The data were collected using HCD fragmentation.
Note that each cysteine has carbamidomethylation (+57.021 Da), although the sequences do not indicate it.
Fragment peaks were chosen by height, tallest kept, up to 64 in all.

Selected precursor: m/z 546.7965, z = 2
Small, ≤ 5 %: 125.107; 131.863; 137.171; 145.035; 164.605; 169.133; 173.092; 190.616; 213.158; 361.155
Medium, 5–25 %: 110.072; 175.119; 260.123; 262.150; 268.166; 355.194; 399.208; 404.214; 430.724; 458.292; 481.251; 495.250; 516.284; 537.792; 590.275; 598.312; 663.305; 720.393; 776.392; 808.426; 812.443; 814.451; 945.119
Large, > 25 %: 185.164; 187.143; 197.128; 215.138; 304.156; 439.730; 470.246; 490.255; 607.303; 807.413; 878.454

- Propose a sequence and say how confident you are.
  LTASLHAHSR
Certainty: high
Runners-up: -

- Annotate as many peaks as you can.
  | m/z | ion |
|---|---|
| 110.072 | immonium H |
| 173.092 | int(TA) |
| 175.119 | y_1 |
| 187.143 | a_2 |
| 197.128 | b_2-H2O |
| 215.138 | b_2 |
| 260.123 | int(TAS) |
| 262.150 | y_2 |
| 268.166 | b_3-H2O |
| 304.156 | y_5++ |
| 355.194 | b_4-H2O |
| 399.208 | y_3 |
| 404.214 | y_7++ |
| 430.724 | y_8-H2O++ |
| 439.730 | y_8++ |
| 470.246 | y_4 |
| 481.251 | y_9-H2O++ |
| 490.255 | y_9++ |
| 537.792 | parent-H2O++ |
| 590.275 | y_5-NH3 |
| 607.303 | y_5 |
| 720.393 | y_6 |
| 807.413 | y_7 |
| 878.454 | y_8 |

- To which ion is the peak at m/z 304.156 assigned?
  The ion at m/z 304.156 is y_5++, corresponding to the last 5 residues (HAHSR), charge 2+.

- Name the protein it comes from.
  Nucleolar protein 12 (NOL12, Q9UGY1), residues 164 to 173.

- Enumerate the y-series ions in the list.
  y1, y2, y3, y4, y5, y6, y7, y8 and y9.

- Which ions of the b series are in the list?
  b2.